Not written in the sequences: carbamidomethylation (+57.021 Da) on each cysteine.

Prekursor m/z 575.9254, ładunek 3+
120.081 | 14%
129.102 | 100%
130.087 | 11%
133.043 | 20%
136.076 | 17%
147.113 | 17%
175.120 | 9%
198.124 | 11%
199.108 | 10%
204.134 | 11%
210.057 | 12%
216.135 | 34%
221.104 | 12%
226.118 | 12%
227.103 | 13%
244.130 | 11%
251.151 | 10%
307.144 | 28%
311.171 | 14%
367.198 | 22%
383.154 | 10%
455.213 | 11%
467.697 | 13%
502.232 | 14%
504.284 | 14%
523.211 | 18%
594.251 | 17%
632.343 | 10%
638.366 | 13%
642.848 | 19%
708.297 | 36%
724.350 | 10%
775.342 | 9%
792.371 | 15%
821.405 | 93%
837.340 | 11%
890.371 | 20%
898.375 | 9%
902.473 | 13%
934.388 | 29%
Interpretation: DKFLQCPENASECK (tentative); else DKFIQCPENASECK (tentative)
Mass alone cannot separate the I and L versions.
Labelled peaks (first sequence): 129.10: y1-H2O, 708.30: y6, 216.14: a2, 934.39: y8, 307.14: y2, 133.04: imm(C(cam)), 523.21: y4, 147.11: y1, 594.25: y5, 792.37: b6, 120.08: imm(F), 504.28: b4, 467.70: y8^2, 227.10: b2-NH3, 226.12: b2-H2O, 130.09: y1-NH3, 837.34: y7, 244.13: b2, 632.34: b5, 775.34: b6-NH3

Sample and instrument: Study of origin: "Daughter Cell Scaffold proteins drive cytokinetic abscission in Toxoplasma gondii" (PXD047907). Derived from Toxoplasma gondii GT1. Experimental condition: material: tachyzoites. Protease for the digest: trypsin. These spectra were measured on Q Exactive.